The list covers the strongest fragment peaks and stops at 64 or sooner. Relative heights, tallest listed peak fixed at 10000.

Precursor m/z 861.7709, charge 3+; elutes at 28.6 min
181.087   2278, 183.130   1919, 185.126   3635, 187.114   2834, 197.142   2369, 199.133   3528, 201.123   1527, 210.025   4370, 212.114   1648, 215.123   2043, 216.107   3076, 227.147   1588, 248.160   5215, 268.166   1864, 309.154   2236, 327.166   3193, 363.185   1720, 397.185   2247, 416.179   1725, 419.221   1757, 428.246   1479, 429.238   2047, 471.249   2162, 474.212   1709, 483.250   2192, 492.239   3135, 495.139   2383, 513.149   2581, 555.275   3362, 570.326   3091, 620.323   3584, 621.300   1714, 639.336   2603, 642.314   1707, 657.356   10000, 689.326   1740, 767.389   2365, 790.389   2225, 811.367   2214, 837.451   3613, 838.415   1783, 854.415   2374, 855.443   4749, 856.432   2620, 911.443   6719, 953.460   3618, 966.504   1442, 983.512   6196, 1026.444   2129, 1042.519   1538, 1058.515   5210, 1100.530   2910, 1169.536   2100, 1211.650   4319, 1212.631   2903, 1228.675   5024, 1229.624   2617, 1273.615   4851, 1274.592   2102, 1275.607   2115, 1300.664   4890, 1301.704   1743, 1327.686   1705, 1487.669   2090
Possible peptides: {"KLGGDVSPTQIDVSQFGSFKEDTK": "confident, 99%"}
Elemental formula: C113H179N29O40
Intensity explained: 49%
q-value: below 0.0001
Source protein: Microtubule-associated protein 1B (Map1b, P14873)
Protein positions: 1491-1514
Precursor neutral mass: 2582.291 Da
Fragment assignments: {"y2": 248.160, "y3": 363.185, "y4": 492.239, "y5": 620.323, "y6": 767.389, "y7": 854.415, "y8": 911.443, "y9": 1058.515, "y11": 1273.615, "b5": 471.249, "b6": 570.326, "b7": 657.356, "b9": 855.443, "b10": 983.512, "y4-18": 474.212, "y10-17": 1169.536, "b7-18": 639.336, "b9-18": 837.451, "b9-17": 838.415, "b9-18(2+)": 419.221, "b10-17": 966.504, "b10-18(2+)": 483.250, "b17-18(2+)": 856.432, "int(PTQ-18)": 309.154, "int(PTQ)": 327.166, "int(PTQID)": 555.275}

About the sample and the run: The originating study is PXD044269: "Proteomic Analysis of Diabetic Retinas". Species of origin: Mus musculus. The study asks how diabetes changes the retinal proteome and O-glycoproteome in mice. Retinas from streptozotocin-induced diabetic and vehicle-treated control mice were taken 12 weeks after injection and analysed by global GeLC-MS/MS proteomics, with a separate O-glycan enriched workflow. Conditions of this sample: strain: C57BL/6J; material: retina; extract: global proteome (no glycan enrichment). Proteins were proteolysed with trypsin. The instrument used was LTQ Orbitrap Velos.